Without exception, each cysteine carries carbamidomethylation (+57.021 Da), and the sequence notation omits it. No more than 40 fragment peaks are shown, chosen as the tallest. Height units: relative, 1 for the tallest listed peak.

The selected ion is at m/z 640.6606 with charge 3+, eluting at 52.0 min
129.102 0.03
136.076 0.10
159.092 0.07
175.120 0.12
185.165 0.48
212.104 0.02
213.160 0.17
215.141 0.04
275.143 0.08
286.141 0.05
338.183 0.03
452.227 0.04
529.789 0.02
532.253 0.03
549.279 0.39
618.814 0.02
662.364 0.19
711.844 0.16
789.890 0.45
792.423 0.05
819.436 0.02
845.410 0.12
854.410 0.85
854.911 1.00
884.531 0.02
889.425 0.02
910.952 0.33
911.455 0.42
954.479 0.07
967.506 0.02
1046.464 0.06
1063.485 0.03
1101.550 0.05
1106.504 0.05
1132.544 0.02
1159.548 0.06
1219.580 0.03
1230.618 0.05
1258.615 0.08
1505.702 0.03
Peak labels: nothing assigned
Leading candidate: no peptide assigned
Observed mass: 1918.960 Da

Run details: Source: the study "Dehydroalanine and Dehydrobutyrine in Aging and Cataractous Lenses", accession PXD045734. The sample comes from Homo sapiens. The study quantifies dehydroalanine and dehydrobutyrine modifications on human lens proteins as a function of donor age and age-related nuclear cataract. Lenses from donors of different age groups, with or without cataract, were dissected into regions and fractionated by solubility before label-free proteomics. The sample: material: lens fiber cells; extract: urea-insoluble fraction. Enzyme: trypsin. Note that the data were acquired on Q Exactive with HCD fragmentation.